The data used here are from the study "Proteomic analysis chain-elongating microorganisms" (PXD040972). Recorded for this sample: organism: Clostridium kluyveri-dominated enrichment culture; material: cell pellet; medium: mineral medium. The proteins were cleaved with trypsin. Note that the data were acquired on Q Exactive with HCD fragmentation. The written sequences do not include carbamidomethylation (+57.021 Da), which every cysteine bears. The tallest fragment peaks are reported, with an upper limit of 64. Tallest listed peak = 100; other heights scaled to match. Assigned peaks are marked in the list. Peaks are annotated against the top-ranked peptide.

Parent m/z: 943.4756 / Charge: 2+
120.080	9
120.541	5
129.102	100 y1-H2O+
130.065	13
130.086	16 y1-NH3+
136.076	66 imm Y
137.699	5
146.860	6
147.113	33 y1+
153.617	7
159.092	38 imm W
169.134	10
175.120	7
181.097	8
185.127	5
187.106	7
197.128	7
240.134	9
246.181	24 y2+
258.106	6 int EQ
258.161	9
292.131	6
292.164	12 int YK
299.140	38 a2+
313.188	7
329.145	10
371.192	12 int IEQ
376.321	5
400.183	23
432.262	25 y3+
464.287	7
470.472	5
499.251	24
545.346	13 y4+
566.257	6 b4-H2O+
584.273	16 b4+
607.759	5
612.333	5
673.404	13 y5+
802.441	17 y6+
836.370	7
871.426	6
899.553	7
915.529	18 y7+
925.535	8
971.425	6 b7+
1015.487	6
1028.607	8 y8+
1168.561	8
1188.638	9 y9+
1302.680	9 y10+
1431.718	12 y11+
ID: YYKENCLIEQLWVK - firm
Modifications: only the fixed ones
Explained intensity: 67%